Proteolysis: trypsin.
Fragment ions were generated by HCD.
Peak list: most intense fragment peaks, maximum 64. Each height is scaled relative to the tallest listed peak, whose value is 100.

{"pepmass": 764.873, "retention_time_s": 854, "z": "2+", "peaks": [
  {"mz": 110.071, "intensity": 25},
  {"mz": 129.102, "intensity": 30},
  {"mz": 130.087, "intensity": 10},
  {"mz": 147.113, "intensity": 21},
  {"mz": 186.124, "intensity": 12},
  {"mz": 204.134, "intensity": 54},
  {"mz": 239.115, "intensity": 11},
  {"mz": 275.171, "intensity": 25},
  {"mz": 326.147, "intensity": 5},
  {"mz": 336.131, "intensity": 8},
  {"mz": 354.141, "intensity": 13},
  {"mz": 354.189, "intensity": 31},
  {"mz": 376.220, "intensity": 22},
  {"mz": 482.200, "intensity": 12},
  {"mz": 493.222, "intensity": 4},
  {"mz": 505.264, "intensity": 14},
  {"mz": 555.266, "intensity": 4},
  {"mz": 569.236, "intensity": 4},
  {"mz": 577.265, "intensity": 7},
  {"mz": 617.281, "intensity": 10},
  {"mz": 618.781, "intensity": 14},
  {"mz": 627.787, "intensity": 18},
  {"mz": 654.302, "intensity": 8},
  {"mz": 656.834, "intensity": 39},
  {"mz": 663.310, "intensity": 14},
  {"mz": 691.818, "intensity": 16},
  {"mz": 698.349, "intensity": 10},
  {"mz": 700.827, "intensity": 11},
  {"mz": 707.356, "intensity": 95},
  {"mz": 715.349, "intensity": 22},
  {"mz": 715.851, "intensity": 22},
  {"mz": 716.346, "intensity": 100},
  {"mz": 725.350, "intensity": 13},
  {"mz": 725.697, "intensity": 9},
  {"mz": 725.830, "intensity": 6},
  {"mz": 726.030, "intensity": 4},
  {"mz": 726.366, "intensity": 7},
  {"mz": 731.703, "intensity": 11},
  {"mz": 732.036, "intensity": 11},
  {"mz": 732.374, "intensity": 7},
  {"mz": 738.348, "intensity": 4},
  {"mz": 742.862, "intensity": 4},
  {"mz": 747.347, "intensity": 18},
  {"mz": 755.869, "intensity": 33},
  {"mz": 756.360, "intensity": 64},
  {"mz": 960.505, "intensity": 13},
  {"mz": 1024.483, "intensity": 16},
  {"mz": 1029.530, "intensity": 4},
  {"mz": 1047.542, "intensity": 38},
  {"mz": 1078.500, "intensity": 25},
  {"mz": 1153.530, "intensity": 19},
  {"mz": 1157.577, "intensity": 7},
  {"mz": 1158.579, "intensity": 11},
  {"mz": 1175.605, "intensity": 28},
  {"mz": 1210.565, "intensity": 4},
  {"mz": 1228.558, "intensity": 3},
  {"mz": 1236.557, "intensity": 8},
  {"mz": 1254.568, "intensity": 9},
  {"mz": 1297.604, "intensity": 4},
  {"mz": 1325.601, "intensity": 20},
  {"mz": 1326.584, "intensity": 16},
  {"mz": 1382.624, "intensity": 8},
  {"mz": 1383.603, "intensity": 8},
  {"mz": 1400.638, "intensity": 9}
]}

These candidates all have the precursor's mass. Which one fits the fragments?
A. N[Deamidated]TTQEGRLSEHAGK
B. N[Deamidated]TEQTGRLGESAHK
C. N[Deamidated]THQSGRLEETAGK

C. Looking at matched b and y ions, we get 11 for A, 5 for B and 22 for C.

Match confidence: almost certain, 99%
Identified fragments: 147.113 = y1 | 204.134 = y2 | 275.171 = y3 | 376.220 = y4 | 505.264 = y5 | 960.505 = y9 | 1047.542 = y10 | 1175.605 = y11 | 656.834 = y12++ | 707.356 = y13++ | 354.141 = b3 | 482.200 = b4 | 569.236 = b5 | 1024.483 = b9 | 1153.530 = b10 | 577.265 = b10++ | 1254.568 = b11 | 627.787 = b11++ | 1325.601 = b12 | 663.310 = b12++ | 1382.624 = b13 | 691.818 = b13++ | 129.102 = y1-H2O | 130.087 = y1-NH3 | 186.124 = y2-H2O | 617.281 = y6-NH3 | 1029.530 = y10-H2O | 1157.577 = y11-H2O | 1158.579 = y11-NH3 | 698.349 = y13-H2O++ | 336.131 = b3-H2O | 1236.557 = b11-H2O | 618.781 = b11-H2O++ | 654.302 = b12-H2O++ | 326.147 = a3 | 755.869 = parent-H2O++ | 756.360 = parent-NH3++ | 239.115 = internal TH | 110.071 = H immonium